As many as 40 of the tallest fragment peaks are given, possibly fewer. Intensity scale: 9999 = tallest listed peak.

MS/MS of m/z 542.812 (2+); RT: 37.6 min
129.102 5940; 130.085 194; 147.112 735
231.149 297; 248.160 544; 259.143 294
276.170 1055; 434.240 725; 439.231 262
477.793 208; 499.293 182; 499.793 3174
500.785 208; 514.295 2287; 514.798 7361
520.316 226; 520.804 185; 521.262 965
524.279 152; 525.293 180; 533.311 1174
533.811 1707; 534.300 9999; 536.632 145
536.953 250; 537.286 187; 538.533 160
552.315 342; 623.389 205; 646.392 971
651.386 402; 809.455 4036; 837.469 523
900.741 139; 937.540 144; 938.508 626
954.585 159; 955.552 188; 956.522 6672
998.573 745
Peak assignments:
y1-H2O 129.102
y1-NH3 130.085
y1 147.112
y2 248.160
b2-NH3 259.143
b2 276.170
y3 434.240
b3 439.231
y4 533.311
parent-H2O++ 533.811
parent-NH3++ 534.300
b4 552.315
a5 623.389
y5 646.392
b5 651.386
y6 809.455
b6 837.469
b7 938.508
y7 956.522
Top hit: KFYIVWTK (0.99)
Mods: none
Monoisotopic mass: 1083.6117 Da
Matched intensity: 67%
Neutral mass: 1083.609 Da

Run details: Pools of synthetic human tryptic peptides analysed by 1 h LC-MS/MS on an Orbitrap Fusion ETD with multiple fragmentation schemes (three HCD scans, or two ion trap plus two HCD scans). Sample conditions: run type: standard. Ions fragmented via HCD. Material: synthetic peptides.